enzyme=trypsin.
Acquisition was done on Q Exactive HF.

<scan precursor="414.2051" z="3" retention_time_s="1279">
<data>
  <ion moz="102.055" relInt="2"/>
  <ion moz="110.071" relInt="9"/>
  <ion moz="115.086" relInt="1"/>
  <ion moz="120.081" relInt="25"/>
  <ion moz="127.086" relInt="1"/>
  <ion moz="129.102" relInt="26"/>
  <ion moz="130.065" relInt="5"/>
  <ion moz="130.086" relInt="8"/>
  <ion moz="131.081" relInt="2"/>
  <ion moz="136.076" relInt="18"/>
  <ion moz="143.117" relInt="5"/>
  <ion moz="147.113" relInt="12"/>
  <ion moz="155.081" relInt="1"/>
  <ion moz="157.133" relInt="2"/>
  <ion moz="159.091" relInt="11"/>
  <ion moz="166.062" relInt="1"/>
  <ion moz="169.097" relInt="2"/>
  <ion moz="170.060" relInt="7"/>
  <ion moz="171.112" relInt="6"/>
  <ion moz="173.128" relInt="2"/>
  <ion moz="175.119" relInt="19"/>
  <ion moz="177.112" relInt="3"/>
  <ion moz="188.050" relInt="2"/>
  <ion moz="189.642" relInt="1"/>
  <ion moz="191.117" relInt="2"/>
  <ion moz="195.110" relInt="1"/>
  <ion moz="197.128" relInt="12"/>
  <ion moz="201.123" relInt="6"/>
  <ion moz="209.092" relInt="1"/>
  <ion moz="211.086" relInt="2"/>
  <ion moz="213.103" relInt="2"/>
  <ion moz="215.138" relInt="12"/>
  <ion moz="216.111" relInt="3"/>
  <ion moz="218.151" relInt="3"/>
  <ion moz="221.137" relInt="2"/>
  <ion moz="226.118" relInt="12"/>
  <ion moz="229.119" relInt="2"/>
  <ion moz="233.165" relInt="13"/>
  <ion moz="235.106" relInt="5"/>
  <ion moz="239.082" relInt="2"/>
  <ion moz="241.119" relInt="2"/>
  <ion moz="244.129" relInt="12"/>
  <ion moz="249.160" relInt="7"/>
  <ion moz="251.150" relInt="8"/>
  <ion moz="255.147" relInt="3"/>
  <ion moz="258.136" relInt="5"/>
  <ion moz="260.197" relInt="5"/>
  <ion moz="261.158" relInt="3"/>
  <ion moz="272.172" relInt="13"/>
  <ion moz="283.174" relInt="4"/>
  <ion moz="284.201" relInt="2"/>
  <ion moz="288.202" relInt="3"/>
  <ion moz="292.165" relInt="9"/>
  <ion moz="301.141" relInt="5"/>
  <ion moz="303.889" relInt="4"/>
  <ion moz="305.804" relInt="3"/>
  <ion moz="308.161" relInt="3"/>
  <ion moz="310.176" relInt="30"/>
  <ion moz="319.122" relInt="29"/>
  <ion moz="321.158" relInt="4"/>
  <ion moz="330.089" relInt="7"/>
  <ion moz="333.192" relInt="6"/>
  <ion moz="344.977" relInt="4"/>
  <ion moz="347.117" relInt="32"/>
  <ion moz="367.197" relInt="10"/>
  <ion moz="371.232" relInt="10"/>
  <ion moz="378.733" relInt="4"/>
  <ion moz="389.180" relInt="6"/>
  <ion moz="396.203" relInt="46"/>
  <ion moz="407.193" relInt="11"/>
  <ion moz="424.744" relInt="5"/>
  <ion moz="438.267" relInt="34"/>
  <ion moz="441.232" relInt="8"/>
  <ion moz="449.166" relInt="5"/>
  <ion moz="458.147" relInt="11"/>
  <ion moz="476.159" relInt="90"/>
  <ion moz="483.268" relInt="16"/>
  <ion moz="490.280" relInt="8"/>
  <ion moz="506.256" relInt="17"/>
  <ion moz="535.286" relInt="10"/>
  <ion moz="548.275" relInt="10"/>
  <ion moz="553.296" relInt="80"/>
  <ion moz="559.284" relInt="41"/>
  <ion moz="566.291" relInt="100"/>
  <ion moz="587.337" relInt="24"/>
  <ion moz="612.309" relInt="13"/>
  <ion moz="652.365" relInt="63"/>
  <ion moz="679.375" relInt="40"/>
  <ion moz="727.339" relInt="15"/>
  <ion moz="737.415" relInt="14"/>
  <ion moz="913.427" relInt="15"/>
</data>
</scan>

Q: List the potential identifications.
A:
1. C(+57.02)WEIVDKYK - 0.99

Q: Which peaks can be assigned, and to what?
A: b3 (476.159), y4 (553.296), y5 (652.365), y3 (438.267), b2 (347.117), y2 (310.176), a2 (319.122), y1-H2O (129.102), imm. Y (136.076), int VDKY (506.256), b7-H2O (913.427), y1 (147.113), int DKY (407.193), b3-H2O (458.147), imm. W (159.091), y4-H2O (535.286), y2-H2O (292.165), y1-NH3 (130.086), imm. E (102.055)

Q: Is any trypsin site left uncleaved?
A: 1: after K7.